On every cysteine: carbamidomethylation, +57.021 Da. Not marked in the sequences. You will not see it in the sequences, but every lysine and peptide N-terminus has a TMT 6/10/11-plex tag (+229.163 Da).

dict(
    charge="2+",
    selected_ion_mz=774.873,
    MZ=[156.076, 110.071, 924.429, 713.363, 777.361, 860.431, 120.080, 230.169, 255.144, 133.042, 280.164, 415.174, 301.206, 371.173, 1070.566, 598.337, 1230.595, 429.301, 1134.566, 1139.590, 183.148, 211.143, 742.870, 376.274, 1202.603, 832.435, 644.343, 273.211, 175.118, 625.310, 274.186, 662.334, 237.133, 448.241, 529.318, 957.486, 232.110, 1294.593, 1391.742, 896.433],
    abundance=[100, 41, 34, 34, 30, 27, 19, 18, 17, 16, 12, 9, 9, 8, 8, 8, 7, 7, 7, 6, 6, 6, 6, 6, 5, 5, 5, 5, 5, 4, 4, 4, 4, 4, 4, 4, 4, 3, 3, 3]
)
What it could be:
* AM[+15.9949]VDDFPLCVH: near certain
PTMs: oxidation on M2 | Share of listed intensity explained: 87% | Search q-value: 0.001 | Protein: 60S ribosomal protein L10 (NEMVEDRAFT_v1g178746, A7RJH6) | Position in protein: 41-51 | Taxon: Nematostella vectensis | Precursor neutral mass: 1547.731 Da | Residues whose order the peaks leave open: V3-D4, P7-L8
Fragment assignments: 156.076: y1 +H; 255.144: y2 +V; 415.174: y3 +C; 625.310: y5 +PL; 301.206: b1 +A; 448.241: b2 +M[+15.9949]; 662.334: b4 +VD; 777.361: b5 +D; 924.429: b6 +F; 1134.566: b8 +PL; 1294.593: b9 +C; 237.133: y2-H2O; 598.337: b4-CH4SO; 713.363: b5-CH4SO; 860.431: b6-CH4SO; 957.486: b7-CH4SO; 1070.566: b8-CH4SO; 1230.595: b9-CH4SO; 273.211: a1; 896.433: a6; 742.870: prec-CH4SO²⁺; 183.148: int PL-CO; 211.143: int PL; 371.173: int PLC; 110.071: imm(H); 120.080: imm(F); 133.042: imm(C(cam)); 230.169: cleaved tag

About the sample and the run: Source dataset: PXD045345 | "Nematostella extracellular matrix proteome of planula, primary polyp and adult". Organism of origin: Nematostella vectensis. Sample details: material: decellularized mesoglea (extracellular matrix). Proteolysis: trypsin. Acquisition instrument: Q Exactive.